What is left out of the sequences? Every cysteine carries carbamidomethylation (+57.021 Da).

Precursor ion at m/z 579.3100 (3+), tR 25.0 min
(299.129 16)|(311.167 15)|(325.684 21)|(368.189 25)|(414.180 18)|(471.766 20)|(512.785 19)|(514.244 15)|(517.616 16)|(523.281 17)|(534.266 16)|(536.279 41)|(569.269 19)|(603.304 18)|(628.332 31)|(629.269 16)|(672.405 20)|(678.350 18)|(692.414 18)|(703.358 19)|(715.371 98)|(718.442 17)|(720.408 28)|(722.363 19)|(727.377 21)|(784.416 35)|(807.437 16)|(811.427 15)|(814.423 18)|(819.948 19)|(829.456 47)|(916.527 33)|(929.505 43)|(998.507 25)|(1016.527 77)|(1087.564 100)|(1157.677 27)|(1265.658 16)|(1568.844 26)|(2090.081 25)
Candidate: PAPAQALASTLSSTHGVK
Certainty: 90%
Modified residues: none | Formula: C75H126N22O25 | Mass error: -10.5 ppm | Share of listed intensity explained: 54% | Bonds covered: 8 of 17 | Measured neutral mass: 1734.908 Da
Peak labels: 628.332 is y6; 715.371 is y7; 929.505 is y9; 1016.527 is y10; 1087.564 is y11; 784.416 is y16²⁺; 523.281 is y16³⁺; 819.948 is y17²⁺; 536.279 is b6; 720.408 is b8; 807.437 is b9; 811.427 is y8-NH3; 998.507 is y10-H2O; 727.377 is y15-NH3²⁺; 368.189 is int. APAQ

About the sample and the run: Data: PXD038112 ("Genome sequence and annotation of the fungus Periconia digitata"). The sample is from Periconia digitata. Sample conditions: strain: Y3 (CNCM I-4278); material: mycelium. Peptides were produced with trypsin as the protease. Instrument of acquisition: timsTOF Pro.